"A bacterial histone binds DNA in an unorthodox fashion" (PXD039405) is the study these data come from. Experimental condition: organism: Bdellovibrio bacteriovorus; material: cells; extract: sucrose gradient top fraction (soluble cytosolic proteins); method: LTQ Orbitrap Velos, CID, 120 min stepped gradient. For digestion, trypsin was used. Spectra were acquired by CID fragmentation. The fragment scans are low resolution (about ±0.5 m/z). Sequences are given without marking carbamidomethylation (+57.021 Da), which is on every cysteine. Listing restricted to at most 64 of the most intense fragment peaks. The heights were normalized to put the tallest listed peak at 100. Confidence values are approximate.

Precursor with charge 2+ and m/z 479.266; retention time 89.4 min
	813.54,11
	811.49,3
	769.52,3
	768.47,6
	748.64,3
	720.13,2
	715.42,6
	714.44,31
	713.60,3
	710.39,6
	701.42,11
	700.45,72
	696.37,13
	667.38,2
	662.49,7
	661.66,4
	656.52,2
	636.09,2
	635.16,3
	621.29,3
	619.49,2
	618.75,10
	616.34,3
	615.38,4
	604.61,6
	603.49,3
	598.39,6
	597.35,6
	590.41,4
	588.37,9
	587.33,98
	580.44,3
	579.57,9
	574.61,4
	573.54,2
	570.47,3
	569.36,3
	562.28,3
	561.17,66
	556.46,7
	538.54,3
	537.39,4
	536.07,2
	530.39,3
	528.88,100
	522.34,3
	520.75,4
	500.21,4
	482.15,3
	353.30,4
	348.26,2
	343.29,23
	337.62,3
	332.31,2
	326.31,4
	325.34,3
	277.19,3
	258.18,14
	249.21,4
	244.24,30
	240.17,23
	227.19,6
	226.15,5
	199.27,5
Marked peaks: y5 = 587.33; y6 = 700.45; b7 = 714.44; y2 = 244.24; y3 = 343.29; b3-H2O = 240.17; b3 = 258.18; b7-H2O = 696.37; y7 = 813.54; y6 M+1 = 701.42; y5 M+1 = 588.37; b6-H2O = 597.35; y2-NH3 = 227.19; b7 M+1 = 715.42; b6 = 615.38; b4-H2O = 353.30; y5-H2O = 569.36; b8 = 811.49
First choice: GSLLEDVPK
Match probability: 99%
Mods: none
Matched intensity: 52%
Cleavages seen: 6 of 8
Protein's organism: Bdellovibrio bacteriovorus
Precursor neutral mass: 956.517 Da